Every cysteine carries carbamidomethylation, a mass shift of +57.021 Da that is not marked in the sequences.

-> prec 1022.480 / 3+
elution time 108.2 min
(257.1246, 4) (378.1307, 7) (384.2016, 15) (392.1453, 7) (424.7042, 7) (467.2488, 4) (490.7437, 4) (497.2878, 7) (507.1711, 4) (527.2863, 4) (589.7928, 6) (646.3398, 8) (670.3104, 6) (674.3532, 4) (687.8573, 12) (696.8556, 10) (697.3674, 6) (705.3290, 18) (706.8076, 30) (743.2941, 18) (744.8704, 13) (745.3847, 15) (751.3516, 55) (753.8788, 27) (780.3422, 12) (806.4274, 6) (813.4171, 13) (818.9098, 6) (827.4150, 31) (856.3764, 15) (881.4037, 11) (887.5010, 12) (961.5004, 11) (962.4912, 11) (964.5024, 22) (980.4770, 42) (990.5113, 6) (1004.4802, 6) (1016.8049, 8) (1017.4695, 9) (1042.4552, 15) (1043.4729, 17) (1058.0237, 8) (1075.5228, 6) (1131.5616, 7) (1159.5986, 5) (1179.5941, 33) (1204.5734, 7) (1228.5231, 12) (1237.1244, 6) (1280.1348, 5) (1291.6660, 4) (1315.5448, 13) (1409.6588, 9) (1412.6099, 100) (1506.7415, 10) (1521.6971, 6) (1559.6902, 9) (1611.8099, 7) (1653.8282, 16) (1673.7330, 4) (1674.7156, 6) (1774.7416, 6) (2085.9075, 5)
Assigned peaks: 743.2941 is y5, 856.3764 is y6, 1042.4552 is y7, 1228.5231 is y9, 1315.5448 is y10, 1412.6099 is y11, 706.8076 is y11 2+, 1559.6902 is y12, 780.3422 is y12 2+, 1673.7330 is y13, 1774.7416 is y14, 1043.4729 is y17 2+, 384.2016 is b3, 497.2878 is b4, 881.4037 is b7, 980.4770 is b8, 490.7437 is b8 2+, 589.7928 is b10 2+, 1291.6660 is b11, 646.3398 is b11 2+, 696.8556 is b12 2+, 1506.7415 is b13, 753.8788 is b13 2+, 1653.8282 is b14, 827.4150 is b14 2+, 687.8573 is b12-H2O 2+, 744.8704 is b13-H2O 2+, 818.9098 is b14-NH3 2+, 1016.8049 is prec-NH3 3+, 527.2863 is internal PTLTN, 674.3532 is internal PTLTNF
Plausible peptides: {"VFHLSCHVPTLTNFPSGEWICTFCR": 0.99}
Modified residues: only the fixed ones; Explained intensity: 59%; Cleavages seen: 14 of 24; Protein match: Transcription intermediary factor 1-alpha (TRIM24, O15164); Organism: Homo sapiens

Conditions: The sample was taken from Homo sapiens. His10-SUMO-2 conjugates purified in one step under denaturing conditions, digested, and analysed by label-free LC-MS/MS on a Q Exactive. Sample conditions: strain: U2OS; treatment: untreated; time: 0 h; extract: His10-SUMO-2 conjugate purification (denaturing). Enzyme: trypsin. Fragmentation | HCD.